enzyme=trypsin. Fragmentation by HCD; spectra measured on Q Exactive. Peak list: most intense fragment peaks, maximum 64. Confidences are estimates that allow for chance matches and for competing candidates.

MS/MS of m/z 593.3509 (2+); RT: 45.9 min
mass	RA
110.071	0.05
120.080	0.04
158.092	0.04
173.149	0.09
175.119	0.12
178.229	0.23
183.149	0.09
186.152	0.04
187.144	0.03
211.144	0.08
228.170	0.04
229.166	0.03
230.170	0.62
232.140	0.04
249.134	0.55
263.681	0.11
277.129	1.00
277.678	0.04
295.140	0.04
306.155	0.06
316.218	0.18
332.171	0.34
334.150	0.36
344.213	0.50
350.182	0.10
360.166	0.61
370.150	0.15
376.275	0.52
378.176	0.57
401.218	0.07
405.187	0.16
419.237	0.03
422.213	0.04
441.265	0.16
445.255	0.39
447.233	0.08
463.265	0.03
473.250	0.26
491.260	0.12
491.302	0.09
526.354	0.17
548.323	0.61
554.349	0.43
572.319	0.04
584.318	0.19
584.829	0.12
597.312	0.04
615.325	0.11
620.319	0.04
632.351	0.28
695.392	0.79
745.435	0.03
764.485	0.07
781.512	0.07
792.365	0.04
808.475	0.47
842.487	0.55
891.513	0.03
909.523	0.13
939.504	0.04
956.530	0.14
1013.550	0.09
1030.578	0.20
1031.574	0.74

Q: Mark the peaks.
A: 175.12 y1 +R, 232.14 y2 +G, 422.21 y3 +W(+3.99), 632.35 y5 +PL, 745.44 y6 +I, 842.49 y7 +P, 344.21 b1 +(+229.16)-N, 441.27 b2 +P, 554.35 b3 +I, 764.49 b5 +PL, 158.09 y1-NH3, 405.19 y3-NH3, 615.33 y5-NH3, 316.22 a1, 526.35 a3, 401.22 PLW(+3.99) internal, 230.17 intact tag

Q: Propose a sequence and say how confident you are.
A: (+229.16)-NPIPLW(+3.99)GR, good, 90%

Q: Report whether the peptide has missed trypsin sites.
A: Zero missed sites.

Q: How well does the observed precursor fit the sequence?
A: Calculation gives m/z 593.3507, hence an error of +0.3 ppm.

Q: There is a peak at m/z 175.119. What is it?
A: m/z 175.119 = y1; the last residue (R), charge 1+.